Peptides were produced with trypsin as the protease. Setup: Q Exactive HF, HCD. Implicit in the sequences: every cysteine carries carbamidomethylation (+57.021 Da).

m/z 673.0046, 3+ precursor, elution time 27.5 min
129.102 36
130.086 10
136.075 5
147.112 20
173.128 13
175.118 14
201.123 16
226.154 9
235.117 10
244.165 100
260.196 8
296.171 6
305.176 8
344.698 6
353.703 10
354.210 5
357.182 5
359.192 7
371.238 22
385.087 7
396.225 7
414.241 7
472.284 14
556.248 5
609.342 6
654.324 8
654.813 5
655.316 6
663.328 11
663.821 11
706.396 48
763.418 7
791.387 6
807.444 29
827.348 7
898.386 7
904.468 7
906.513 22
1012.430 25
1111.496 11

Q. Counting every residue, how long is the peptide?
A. It has 18 residues.

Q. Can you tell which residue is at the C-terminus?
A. Arginine (R).

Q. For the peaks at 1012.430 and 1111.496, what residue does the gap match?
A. Delta = 99.066; match: valine (V) (residue mass 99.068).

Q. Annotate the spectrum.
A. 175.118 y1 +R, 371.238 y3 +PV, 472.284 y4 +T, 609.342 y5 +H, 305.176 y5(2+), 706.396 y6 +P, 353.703 y6(2+), 807.444 y7 +T, 906.513 y8 +V, 357.182 b3 +KNN, 827.348 b7, 898.386 b8 +A, 1012.430 b9 +N, 1111.496 b10 +V, 556.248 b10(2+), 354.210 y3-17, 296.171 y5-18(2+), 344.698 y6-18(2+), 173.128 internal VT-28, 201.123 internal VT, 235.117 internal PH

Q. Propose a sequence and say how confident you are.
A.
1) KNNPDEEANVVTPHTPVR | 0.99

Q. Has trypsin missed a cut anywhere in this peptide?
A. 1 in total, after K1.